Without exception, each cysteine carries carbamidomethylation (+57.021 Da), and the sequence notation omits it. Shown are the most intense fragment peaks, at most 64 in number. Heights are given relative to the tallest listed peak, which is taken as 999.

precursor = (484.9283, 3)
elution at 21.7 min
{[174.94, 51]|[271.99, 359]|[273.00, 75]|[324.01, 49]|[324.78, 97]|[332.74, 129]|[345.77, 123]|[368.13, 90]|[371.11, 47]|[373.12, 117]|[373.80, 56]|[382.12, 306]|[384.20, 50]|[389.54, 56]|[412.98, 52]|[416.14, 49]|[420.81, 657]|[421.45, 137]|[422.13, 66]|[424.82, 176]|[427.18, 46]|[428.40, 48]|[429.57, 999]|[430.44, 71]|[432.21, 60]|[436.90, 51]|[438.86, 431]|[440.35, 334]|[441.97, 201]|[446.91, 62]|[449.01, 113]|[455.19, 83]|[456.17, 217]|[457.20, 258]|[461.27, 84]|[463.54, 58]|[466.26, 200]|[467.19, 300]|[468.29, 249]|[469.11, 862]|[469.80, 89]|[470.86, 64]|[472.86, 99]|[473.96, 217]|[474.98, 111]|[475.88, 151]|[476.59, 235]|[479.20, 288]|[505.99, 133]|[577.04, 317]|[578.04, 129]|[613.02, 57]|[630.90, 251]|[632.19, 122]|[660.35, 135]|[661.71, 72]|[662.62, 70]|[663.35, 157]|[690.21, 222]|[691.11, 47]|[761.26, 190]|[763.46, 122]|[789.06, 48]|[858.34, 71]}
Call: KVLHGEVIAEKDD - very high
Modified residues: none; Chemical formula: C63H105N17O22; Calculated mass: 1451.7620 Da; Precursor error: +0.7 ppm; Backbone bonds with an ion: 5 of 12; Precursor neutral mass: 1451.763 Da; Residues the ladder does not order: K1-E6, E10-D12
Peak identities: 505.99 y_4, 577.04 y_5, 690.21 y_6, 345.77 y_6²⁺, 332.74 b_6²⁺, 763.46 b_7, 382.12 b_7²⁺, 438.86 b_8²⁺, 660.35 b_12²⁺, 461.27 b_4-NH3, 578.04 y_5 13C, 691.11 y_6 13C

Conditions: The proteins had been digested by trypsin. The technique used to fragment the peptides was CID. Fragment masses are of low resolution, good to about 0.5 m/z.